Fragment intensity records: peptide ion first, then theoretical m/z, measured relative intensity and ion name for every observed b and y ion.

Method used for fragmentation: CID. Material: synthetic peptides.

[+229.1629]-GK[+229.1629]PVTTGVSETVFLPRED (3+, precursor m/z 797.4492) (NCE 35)
[
287.192 <10> = b1
322.728 <80> = b2²⁺
419.188 <20> = y3
420.789 <140> = b4²⁺
471.313 <200> = b5²⁺
488.759 <20> = y8²⁺
516.241 <410> = y4
521.837 <150> = b6²⁺
550.347 <569> = b7²⁺
599.882 <649> = b8²⁺
629.325 <270> = y5
643.398 <440> = b9²⁺
644.450 <160> = b2
674.841 <10> = y12²⁺
707.919 <799> = b10²⁺
741.502 <20> = b3
758.443 <999> = b11²⁺
775.888 <60> = y14²⁺
776.394 <719> = y6
807.977 <360> = b12²⁺
840.571 <70> = b4
873.949 <20> = y16²⁺
875.462 <300> = y7
881.511 <729> = b13²⁺
938.053 <390> = b14²⁺
941.618 <50> = b5
976.510 <420> = y8
986.580 <20> = b15²⁺
1042.666 <30> = b6
1052.578 <50> = y17²⁺
1064.630 <20> = b16²⁺
1099.688 <60> = b7
1105.552 <160> = y9
1129.151 <10> = b17²⁺
1192.584 <420> = y10
1198.756 <60> = b8
1285.788 <10> = b9
1291.653 <50> = y11
1348.674 <120> = y12
1449.722 <70> = y13
1550.770 <40> = y14
1746.891 <50> = y16
]

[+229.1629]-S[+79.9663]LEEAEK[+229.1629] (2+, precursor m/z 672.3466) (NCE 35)
[
353.203 <10> = y4²⁺
376.276 <879> = y1
397.169 <340> = b1
417.724 <30> = y5²⁺
474.266 <140> = y6²⁺
505.318 <410> = y2
510.253 <60> = b2
576.355 <919> = y3
639.295 <999> = b3
705.398 <759> = y4
768.338 <440> = b4
834.441 <470> = y5
839.375 <190> = b5
947.525 <719> = y6
968.418 <310> = b6
]

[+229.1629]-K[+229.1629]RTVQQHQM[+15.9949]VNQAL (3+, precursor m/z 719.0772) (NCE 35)
[
536.356 <176> = b5²⁺
600.385 <294> = b6²⁺
668.914 <999> = b7²⁺
691.344 <176> = y6
732.944 <529> = b8²⁺
806.461 <529> = b9²⁺
855.996 <823> = b10²⁺
913.017 <823> = b11²⁺
977.046 <118> = b12²⁺
]

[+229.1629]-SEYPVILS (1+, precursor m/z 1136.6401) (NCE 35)
[
446.245 <170> = b2
528.339 <20> = y5
609.308 <390> = b3
691.403 <30> = y6
706.361 <80> = b4
805.429 <440> = b5
918.513 <899> = b6
1031.597 <999> = b7
]

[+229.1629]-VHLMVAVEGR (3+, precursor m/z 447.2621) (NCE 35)
[
230.629 <40> = y4²⁺
232.140 <180> = y2
233.652 <40> = b2²⁺
290.194 <450> = b3²⁺
315.682 <60> = y6²⁺
329.239 <20> = b1
355.715 <769> = b4²⁺
361.183 <150> = y3
381.202 <40> = y7²⁺
405.249 <999> = b5²⁺
437.744 <70> = y8²⁺
440.767 <300> = b6²⁺
460.251 <320> = y4
466.298 <420> = b2
490.302 <100> = b7²⁺
531.289 <749> = y5
554.823 <120> = b8²⁺
579.382 <280> = b3
630.357 <599> = y6
710.422 <120> = b4
761.397 <130> = y7
]